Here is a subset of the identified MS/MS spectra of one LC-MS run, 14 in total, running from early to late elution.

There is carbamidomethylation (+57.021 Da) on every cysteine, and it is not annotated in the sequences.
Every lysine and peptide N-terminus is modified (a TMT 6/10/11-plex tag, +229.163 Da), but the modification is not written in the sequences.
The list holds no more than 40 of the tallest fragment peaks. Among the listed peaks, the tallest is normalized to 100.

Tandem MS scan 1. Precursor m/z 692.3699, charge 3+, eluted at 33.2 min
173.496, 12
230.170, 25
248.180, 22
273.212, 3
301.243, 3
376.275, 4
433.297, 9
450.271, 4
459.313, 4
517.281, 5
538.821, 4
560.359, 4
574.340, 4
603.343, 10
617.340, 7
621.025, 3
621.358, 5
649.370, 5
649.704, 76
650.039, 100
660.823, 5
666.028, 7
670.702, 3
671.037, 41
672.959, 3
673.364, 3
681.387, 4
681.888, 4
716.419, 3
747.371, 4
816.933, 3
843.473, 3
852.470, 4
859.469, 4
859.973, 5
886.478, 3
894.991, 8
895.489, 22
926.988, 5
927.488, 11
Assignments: 376.275 = y1, 517.281 = b3, 747.371 = b5, 617.340 = b7^2, 459.313 = y2-CH4SO, 560.359 = y3-CH4SO, 671.037 = prec-CH4SO^3, 230.170 = whole tag
Matches:
1. SAETEKEM[Oxidation]ATM[Oxidation]K, probability 0.90

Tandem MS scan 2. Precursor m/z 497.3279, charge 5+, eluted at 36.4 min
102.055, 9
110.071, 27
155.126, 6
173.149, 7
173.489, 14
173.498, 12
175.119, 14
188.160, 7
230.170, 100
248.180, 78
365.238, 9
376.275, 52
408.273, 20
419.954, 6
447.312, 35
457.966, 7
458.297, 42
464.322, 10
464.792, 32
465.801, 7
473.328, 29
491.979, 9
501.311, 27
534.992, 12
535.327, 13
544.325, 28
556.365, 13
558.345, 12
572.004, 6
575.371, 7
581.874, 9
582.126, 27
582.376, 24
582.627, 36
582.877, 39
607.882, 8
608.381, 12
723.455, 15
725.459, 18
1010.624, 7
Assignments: 376.275 = y1, 473.328 = y2, 464.322 = y4^2, 556.365 = y6^2, 408.273 = b3^2, 457.966 = b6^3, 230.170 = whole tag
Matches:
1. IKDAQKPSPKPK, probability 0.90

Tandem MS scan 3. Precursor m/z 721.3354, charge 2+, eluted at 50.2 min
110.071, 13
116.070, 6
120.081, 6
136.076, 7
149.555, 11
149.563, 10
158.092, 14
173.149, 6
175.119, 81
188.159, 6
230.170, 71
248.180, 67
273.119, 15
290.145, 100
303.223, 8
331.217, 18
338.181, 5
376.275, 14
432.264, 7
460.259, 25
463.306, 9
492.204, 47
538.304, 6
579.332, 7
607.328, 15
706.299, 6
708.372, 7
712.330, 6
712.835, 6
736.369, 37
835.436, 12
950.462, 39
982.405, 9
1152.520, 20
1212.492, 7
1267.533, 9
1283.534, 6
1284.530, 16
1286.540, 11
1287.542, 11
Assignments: 175.119 = y1, 290.145 = y2, 492.204 = y4, 706.299 = y6, 982.405 = y8, 331.217 = b1, 460.259 = b2, 607.328 = b3, 736.369 = b4, 835.436 = b5, 950.462 = b6, 1152.520 = b8, 158.092 = y1-NH3, 273.119 = y2-NH3, 303.223 = a1, 432.264 = a2, 579.332 = a3, 708.372 = a4, 712.330 = prec-H2O^2, 120.081 = imm F, 230.170 = whole tag, 712.835 = prec-H2O^2 13C
Matches:
1. TEFEVDSDDR, probability 0.99

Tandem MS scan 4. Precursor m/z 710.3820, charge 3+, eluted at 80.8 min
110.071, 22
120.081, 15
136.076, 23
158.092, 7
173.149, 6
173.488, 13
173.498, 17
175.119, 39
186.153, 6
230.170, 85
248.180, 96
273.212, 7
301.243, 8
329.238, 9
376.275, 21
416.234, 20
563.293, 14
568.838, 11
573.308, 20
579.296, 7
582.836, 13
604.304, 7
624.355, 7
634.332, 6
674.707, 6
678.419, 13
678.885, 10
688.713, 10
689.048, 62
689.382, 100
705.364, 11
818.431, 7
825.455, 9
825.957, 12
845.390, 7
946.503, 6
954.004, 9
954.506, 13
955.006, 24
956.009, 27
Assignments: 175.119 = y1, 604.304 = y5, 818.431 = y7, 416.234 = b2, 579.296 = b3, 582.836 = b6^2, 158.092 = y1-NH3, 273.212 = a1, 689.048 = prec-CH4SO^3, 136.076 = imm Y, 230.170 = whole tag, 689.382 = prec-CH4SO^3 13C
Matches:
1. ADYVKEM[Oxidation]LTTQAER, probability 0.99

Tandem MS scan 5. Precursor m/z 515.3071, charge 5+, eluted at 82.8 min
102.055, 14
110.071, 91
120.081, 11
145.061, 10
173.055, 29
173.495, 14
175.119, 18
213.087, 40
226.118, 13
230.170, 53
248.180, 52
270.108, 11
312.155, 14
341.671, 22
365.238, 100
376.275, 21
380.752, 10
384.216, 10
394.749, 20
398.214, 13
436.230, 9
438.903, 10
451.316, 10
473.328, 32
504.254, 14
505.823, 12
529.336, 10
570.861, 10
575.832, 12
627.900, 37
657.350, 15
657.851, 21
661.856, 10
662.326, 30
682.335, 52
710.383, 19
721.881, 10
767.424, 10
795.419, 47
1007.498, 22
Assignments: 376.275 = y1, 473.328 = y2, 451.316 = y4^2, 627.900 = y7^2, 682.335 = b4, 341.671 = b4^2, 795.419 = b5, 398.214 = b5^2, 1007.498 = b7, 504.254 = b7^2, 570.861 = y6-NH3^2, 767.424 = a5, 312.155 = internal-PDV, 102.055 = imm E, 110.071 = imm H, 230.170 = whole tag
Matches:
1. HGEEIPDVVLPQQAKPK, probability 0.90

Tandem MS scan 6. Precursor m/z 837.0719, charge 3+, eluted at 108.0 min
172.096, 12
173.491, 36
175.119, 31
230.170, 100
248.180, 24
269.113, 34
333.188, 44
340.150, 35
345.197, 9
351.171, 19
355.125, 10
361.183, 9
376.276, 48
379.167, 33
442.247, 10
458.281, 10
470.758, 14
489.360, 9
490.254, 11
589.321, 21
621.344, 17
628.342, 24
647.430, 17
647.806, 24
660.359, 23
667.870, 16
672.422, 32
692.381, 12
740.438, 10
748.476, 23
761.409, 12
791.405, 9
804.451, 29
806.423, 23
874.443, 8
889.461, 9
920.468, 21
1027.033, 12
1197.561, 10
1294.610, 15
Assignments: 175.119 = y1, 804.451 = y6, 490.254 = b2, 589.321 = b3, 660.359 = b4, 761.409 = b5, 889.461 = b6, 740.438 = y6-CH4SO, 230.170 = whole tag
Matches:
1. EMVATQQEMNDAQLM[Oxidation]LQQR, probability 0.85
2. EMVATQQEM[Oxidation]NDAQLMLQQR, probability 0.05

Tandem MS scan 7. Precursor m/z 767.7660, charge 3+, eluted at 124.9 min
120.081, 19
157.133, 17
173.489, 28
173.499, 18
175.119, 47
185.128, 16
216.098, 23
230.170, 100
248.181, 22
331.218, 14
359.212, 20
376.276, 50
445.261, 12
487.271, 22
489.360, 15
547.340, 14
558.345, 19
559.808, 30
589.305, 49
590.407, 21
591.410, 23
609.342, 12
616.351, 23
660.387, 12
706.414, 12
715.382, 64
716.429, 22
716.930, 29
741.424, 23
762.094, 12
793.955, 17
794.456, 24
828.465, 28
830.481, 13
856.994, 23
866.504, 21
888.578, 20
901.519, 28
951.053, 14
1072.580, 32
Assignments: 175.119 = y1, 589.305 = y5, 616.351 = y9^2, 793.955 = y12^2, 359.212 = b1, 487.271 = b2, 715.382 = b4, 828.465 = b5, 856.994 = b11^2, 331.218 = a1, 762.094 = prec-NH3^3, 230.170 = whole tag, 794.456 = y12^2 13C
Matches:
1. EQIDIIEGIKDSQAQR, probability 0.90

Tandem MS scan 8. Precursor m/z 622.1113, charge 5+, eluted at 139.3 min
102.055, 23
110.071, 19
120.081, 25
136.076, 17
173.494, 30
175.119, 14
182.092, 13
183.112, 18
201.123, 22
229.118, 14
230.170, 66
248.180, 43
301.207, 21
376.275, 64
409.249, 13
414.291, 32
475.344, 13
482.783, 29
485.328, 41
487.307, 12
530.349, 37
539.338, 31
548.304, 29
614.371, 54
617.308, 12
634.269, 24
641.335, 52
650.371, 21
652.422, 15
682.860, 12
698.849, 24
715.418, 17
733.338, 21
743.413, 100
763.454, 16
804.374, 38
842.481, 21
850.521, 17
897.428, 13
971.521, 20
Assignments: 376.275 = y1, 530.349 = y3, 409.249 = y5^2, 482.783 = y6^2, 548.304 = y7^2, 641.335 = y9^2, 698.849 = y10^2, 897.428 = y14^2, 301.207 = b1, 414.291 = b2, 485.328 = b3, 614.371 = b4, 743.413 = b5, 842.481 = b6, 971.521 = b7, 715.418 = a5, 201.123 = internal-EV-CO, 229.118 = internal-EV, 102.055 = imm E, 120.081 = imm F, 230.170 = whole tag
Matches:
1. ALAEEVEVQDGPNEDGEMFMRPGK, probability 0.99

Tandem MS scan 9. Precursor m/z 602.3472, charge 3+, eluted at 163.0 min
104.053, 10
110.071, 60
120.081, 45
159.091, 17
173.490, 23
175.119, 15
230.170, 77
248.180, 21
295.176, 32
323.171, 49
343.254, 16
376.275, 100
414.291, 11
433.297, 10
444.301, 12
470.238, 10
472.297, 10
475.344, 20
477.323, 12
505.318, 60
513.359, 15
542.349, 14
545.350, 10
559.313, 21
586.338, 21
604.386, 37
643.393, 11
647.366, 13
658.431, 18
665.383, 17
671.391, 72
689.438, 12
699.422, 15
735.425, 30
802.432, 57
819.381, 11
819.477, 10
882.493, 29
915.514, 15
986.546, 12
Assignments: 376.275 = y1, 505.318 = y2, 604.386 = y3, 819.477 = y5, 414.291 = b2, 542.349 = b3, 671.391 = b4, 802.432 = b5, 915.514 = b6, 986.546 = b7, 559.313 = y8-NH3^2, 643.393 = a4, 104.053 = imm M, 230.170 = whole tag
Matches:
1. ALQEMLANTVEK, probability 0.98

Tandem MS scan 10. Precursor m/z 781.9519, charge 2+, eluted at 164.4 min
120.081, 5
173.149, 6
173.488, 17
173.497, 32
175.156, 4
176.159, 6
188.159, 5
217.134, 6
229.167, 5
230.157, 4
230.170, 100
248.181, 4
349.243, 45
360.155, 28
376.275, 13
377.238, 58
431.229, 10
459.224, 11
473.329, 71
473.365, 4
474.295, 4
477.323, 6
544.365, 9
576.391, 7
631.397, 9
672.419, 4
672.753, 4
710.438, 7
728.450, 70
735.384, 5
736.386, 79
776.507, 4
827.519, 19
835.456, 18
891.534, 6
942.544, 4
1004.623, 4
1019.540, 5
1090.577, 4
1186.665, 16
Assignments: 376.275 = y1, 473.329 = y2, 544.365 = y3, 631.397 = y4, 728.450 = y5, 827.519 = y6, 942.544 = y7, 1186.665 = y9, 377.238 = b1, 474.295 = b2, 736.386 = b4, 835.456 = b5, 1019.540 = b7, 1090.577 = b8, 710.438 = y5-H2O, 349.243 = a1, 360.155 = internal-PFD, 459.224 = internal-PFDV, 120.081 = imm F, 230.170 = whole tag
Matches:
1. FPFDVPSAPK, probability 0.99

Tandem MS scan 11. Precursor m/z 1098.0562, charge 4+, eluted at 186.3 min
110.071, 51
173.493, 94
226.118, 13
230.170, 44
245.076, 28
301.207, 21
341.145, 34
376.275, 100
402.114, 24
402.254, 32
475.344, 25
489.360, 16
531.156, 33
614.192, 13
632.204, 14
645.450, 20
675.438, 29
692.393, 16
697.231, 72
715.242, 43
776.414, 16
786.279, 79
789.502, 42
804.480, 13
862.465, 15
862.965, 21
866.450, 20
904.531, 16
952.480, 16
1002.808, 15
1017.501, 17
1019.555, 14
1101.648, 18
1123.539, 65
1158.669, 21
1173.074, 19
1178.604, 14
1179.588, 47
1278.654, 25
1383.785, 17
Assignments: 376.275 = y1, 489.360 = y2, 675.438 = y3, 804.480 = y4, 1101.648 = y7, 1158.669 = y8, 1383.785 = y10, 692.393 = y10^2, 862.465 = y13^2, 1178.604 = y19^2, 301.207 = b1, 402.254 = b2, 776.414 = b5, 866.450 = b13^2, 1017.501 = b16^2, 1123.539 = b18^2, 1173.074 = b19^2, 1002.808 = b25^3, 226.118 = internal-PQ, 341.145 = internal-PQD, 110.071 = imm H, 230.170 = whole tag, 862.965 = y13^2 13C
Matches:
1. ATPYNYPVPLRDDGNMPDVPSHPQDPQGPSLEWLK, probability 0.90

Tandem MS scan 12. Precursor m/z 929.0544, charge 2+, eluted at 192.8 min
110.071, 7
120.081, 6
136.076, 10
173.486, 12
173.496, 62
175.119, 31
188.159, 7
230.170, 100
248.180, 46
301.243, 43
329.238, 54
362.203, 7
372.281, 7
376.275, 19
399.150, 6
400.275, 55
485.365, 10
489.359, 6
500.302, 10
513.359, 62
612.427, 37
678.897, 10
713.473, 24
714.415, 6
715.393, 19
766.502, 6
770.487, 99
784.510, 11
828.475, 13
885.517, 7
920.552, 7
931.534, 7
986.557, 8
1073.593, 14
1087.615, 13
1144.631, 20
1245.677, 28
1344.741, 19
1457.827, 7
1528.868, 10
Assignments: 175.119 = y1, 770.487 = y8, 885.517 = y9, 986.557 = y10, 1073.593 = y11, 1245.677 = y13, 1344.741 = y14, 1457.827 = y15, 1528.868 = y16, 329.238 = b1, 400.275 = b2, 513.359 = b3, 612.427 = b4, 713.473 = b5, 784.510 = b6, 1087.615 = b9, 1144.631 = b10, 766.502 = b6-H2O, 301.243 = a1, 372.281 = a2, 485.365 = a3, 230.170 = whole tag
Matches:
1. VALVTASTDGIGLAIAR, probability 0.99

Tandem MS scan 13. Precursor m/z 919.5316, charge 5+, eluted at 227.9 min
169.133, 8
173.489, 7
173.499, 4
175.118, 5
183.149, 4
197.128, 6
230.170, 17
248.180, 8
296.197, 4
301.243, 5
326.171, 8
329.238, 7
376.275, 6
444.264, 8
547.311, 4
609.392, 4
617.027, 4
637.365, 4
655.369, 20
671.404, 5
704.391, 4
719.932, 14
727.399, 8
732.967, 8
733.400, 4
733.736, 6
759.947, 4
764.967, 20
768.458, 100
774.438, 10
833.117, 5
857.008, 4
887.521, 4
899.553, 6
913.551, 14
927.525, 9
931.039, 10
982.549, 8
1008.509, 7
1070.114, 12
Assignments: 175.118 = y1, 927.525 = y8, 671.404 = y10^2, 719.932 = y11^2, 768.458 = y12^2, 931.039 = y15^2, 329.238 = b1, 547.311 = b3, 774.438 = b5, 887.521 = b6, 764.967 = b11^2, 857.008 = b13^2, 913.551 = b14^2, 1070.114 = b17^2, 759.947 = y12-NH3^2, 301.243 = a1, 169.133 = internal-PV-CO, 197.128 = internal-PV, 296.197 = internal-PVV, 326.171 = internal-EPV, 609.392 = internal-PPGK, 230.170 = whole tag
Matches:
1. VM[Oxidation]AINLAGVGKPSLPSEPVVALDPIDPPGKPEVINVTR, probability 0.90

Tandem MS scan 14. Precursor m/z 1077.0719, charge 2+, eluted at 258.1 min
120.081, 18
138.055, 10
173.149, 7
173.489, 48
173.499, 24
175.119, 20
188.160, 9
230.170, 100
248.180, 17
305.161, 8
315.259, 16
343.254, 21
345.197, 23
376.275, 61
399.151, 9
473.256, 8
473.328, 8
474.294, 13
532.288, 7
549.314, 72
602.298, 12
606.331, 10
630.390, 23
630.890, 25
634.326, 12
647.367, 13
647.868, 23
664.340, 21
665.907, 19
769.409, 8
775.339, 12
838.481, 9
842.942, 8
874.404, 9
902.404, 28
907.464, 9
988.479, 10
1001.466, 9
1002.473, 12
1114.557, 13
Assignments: 376.275 = y1, 838.481 = y5, 343.254 = b1, 474.294 = b2, 634.326 = b3, 988.479 = b6, 315.259 = a1, 606.331 = a3, 230.170 = whole tag
Matches:
1. LMCPQEIVDYIADK, probability 0.99
Probable second peptide in the scan: DQEGQDVLLFIDNIFR, charge 2, m/z 1076.07; its peaks: 175.119 = y1, 473.256 = b2, 549.314 = y4, 602.298 = b3, 664.340 = y5, 902.404 = b6, 1001.466 = b7, 1114.557 = b8

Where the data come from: Sample: Sus scrofa domesticus. The sample: strain: Large White; material: myocardial tissue. Proteolysis: trypsin. Fragment spectra were generated by HCD and measured on Orbitrap Fusion.